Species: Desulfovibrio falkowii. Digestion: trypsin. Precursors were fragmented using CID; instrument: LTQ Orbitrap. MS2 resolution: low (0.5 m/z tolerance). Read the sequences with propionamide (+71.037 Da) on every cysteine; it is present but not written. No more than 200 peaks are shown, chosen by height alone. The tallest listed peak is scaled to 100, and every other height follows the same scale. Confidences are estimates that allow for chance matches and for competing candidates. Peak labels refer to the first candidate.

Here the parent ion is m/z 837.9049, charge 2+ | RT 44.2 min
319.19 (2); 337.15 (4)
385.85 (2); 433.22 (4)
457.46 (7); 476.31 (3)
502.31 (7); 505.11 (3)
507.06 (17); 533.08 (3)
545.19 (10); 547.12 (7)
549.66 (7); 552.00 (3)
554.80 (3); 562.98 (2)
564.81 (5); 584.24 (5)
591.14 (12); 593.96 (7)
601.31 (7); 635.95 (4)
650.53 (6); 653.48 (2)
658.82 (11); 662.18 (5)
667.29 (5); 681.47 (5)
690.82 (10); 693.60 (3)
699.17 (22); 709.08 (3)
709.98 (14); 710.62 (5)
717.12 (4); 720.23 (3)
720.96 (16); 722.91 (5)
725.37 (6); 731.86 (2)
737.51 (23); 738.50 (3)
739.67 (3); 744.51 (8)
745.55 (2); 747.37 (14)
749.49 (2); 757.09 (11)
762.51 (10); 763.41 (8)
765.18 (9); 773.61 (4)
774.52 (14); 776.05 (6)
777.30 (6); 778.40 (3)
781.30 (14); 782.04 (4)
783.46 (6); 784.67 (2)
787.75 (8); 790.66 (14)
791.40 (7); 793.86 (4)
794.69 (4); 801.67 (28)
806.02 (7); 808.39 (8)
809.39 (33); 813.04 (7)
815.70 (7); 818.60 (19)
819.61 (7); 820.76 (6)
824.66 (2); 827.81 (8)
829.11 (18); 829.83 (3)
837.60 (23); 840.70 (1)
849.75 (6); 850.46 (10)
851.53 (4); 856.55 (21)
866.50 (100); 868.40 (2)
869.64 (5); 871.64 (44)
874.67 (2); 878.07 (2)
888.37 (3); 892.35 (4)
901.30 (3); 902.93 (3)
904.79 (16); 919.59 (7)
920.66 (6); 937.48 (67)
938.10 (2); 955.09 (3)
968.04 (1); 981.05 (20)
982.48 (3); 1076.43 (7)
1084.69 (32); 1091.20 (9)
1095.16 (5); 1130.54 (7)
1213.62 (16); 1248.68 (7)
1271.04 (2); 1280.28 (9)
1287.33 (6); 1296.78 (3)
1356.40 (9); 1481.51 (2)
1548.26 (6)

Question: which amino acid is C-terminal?
R, that is, arginine.

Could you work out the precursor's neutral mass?
The calculation (m/z − 1.00728) × 2 returns 1673.795 Da.

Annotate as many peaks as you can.
y9: 866.50
y10: 937.48
b8: 809.39
y11: 1084.69
precursor-H2O^2: 829.11
y12: 1213.62
y15^2: 720.96
b8-H2O: 791.40
b12-H2O: 1130.54
y6: 584.24
b9-H2O: 888.37
y3: 319.19

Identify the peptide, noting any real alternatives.
AYVAGEFAPNAGAHSGR
Assignment confidence: confident

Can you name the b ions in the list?
b8.

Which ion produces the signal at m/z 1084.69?
m/z 1084.69 is y11: the last 11 residues (FAPNAGAHSGR), charge 1+.